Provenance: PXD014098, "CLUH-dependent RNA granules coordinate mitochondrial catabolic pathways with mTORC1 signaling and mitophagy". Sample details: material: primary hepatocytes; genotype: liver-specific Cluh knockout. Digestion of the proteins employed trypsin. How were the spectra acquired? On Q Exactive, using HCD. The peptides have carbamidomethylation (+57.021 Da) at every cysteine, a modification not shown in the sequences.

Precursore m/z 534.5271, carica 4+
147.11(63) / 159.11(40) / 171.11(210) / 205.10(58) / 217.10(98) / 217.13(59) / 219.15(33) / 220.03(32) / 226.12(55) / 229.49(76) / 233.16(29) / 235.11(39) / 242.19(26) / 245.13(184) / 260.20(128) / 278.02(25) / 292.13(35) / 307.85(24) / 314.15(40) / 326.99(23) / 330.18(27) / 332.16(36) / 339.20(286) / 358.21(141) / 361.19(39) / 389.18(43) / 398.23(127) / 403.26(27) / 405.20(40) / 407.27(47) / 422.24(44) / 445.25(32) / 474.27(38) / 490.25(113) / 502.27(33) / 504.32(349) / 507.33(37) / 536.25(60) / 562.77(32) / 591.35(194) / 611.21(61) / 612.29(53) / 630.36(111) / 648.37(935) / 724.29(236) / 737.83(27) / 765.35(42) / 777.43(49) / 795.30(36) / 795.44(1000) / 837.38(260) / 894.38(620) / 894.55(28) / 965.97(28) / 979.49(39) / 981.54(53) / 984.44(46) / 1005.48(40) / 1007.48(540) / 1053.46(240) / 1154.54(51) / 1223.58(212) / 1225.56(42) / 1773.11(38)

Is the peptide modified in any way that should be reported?
No modification to report.

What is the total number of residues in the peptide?
Residues: 20.

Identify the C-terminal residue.
Lysine (K).

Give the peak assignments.
y1+ 147.11, y2+ 260.20, y3+ 407.27, y4+ 504.32, y5+ 591.35, y6+ 648.37, y7+ 795.44, y7++ 398.23, y9+ 981.54, b2+ 171.11, b8+ 765.35, b9+ 894.38, b10+ 1007.48, b11+ 1154.54, y2-H2O+ 242.19, y6-H2O+ 630.36, y7-H2O+ 777.43, b12-H2O+ 1223.58, b12-H2O++ 612.29, a10+ 979.49, internal FG 205.10, internal FS-H2O 217.10, internal PF-CO 217.13, internal FS 235.11, internal PF 245.13, internal FGS 292.13, internal SPF-H2O 314.15, internal SPF 332.16, internal PFL 358.21, internal FGSP 389.18, internal SPFL 445.25

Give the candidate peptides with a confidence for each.
1. AVIGDHGDEIFSVFGSPFLK (confidence 99%)

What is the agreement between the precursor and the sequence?
Referenced to the computed m/z of 534.5257, the error is +2.7 ppm.

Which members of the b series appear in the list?
b2, b8, b9, b10 and b11.

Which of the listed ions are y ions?
y1, y2, y3, y4, y5, y6, y7 and y9.